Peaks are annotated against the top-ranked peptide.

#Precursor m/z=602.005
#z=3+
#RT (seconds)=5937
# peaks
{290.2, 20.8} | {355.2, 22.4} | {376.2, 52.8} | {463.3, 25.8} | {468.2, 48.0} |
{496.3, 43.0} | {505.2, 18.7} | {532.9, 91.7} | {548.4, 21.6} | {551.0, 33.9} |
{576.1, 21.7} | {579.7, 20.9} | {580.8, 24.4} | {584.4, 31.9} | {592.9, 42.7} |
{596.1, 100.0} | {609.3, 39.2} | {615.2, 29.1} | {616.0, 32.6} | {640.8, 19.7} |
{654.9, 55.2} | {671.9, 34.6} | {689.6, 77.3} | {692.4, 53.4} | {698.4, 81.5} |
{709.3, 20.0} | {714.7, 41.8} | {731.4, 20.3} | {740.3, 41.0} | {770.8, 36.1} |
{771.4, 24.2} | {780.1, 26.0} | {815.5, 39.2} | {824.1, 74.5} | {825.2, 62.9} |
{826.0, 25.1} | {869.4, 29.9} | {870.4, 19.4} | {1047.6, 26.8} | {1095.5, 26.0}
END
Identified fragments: 496.3 is y4, 609.3 is y5, 740.3 is y6, 869.4 is y7, 1095.5 is y9, 548.4 is y9++, 731.4 is y12++, 355.2 is b4++, 468.2 is b6++, 532.9 is b7++, 654.9 is b9++, 698.4 is b10++, 780.1 is b11++, 815.5 is b12++, 1047.6 is b7-NH3, 596.1 is prec-H2O+++, 870.4 is y7 isotope
Proposed sequence: [+229.1629]-IRPLPEEMLSYAR
Conf.: 99%
Competing matches: none close
Elemental formula: C78[13C]4H135N20[15N]O22S
Calculated mass: 1802.9916 Da
Share of listed intensity explained: 47%
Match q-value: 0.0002
Taxon: Homo sapiens
Residues the ladder does not order: R2-L4, P5-E6

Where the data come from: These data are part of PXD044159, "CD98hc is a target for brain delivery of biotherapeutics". Species sampled: Homo sapiens. The digest was prepared with trypsin. The spectra come from Orbitrap Fusion, and fragmentation was by CID. The fragment scans are low resolution (about ±0.5 m/z).